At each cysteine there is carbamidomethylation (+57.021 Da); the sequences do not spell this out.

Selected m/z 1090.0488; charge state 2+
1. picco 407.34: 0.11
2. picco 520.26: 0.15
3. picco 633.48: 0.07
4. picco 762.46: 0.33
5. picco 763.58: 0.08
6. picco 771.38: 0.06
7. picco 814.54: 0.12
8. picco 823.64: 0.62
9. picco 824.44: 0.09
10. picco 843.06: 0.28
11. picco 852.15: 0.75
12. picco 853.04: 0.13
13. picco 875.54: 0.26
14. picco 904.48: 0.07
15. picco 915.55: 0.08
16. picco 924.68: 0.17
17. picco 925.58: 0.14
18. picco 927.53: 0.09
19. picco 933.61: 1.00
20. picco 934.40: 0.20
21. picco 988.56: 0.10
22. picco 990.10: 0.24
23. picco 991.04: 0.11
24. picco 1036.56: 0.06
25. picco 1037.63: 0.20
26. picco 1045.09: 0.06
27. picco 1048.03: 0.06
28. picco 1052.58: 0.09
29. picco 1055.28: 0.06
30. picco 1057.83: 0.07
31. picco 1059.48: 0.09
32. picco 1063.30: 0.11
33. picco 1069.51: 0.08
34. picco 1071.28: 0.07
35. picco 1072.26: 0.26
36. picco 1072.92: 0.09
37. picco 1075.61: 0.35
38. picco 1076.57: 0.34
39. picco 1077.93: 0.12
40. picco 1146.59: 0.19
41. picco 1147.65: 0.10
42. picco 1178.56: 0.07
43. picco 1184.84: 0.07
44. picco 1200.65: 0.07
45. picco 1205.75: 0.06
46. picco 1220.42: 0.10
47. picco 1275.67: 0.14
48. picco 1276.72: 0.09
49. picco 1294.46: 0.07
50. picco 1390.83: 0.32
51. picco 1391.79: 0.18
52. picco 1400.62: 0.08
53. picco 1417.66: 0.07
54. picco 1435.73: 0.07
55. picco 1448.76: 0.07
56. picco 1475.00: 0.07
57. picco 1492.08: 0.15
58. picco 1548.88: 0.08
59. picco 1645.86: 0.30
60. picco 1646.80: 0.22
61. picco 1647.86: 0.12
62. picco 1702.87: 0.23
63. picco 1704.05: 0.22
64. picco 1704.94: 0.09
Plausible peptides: {"EAIYGPGTDEASLIEILMTR": "99%"}
PTMs: none; Chemical formula: C95H155N23O33S; Calculated monoisotopic mass: 2178.0878 Da; Matched intensity: 65%; Backbone bonds with an ion: 15 of 19; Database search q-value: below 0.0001; Neutral mass: 2178.083 Da; Order not fixed by the main ion series: E1-A2, G7-T8, M18-R20
Peak annotations:
933.61 → y17++
852.15 → y16++
823.64 → y15++
1075.61 → y9
762.46 → y6
1390.83 → y12
1645.86 → y15
843.06 → y16-H2O++
875.54 → y7
990.10 → y18++
1702.87 → y16
1646.80 → y15 iso1
1704.05 → y16 iso1
1146.59 → y10
1391.79 → y12 iso1
924.68 → y17-H2O++
520.26 → y4
1275.67 → y11
814.54 → y15-H2O++
407.34 → y3
1147.65 → y10 iso1
988.56 → y8
1276.72 → y11 iso1
1548.88 → y14
763.58 → y6 iso1
633.48 → y5
1417.66 → b14
904.48 → b9
771.38 → b8-H2O

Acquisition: This one is from Magallana gigas. Sample conditions: material: gill mitochondria; extract: phosphoprotein-enriched mitochondrial proteins. Peptides were produced with trypsin as the protease. Fragment masses are of low resolution, good to about 0.5 m/z.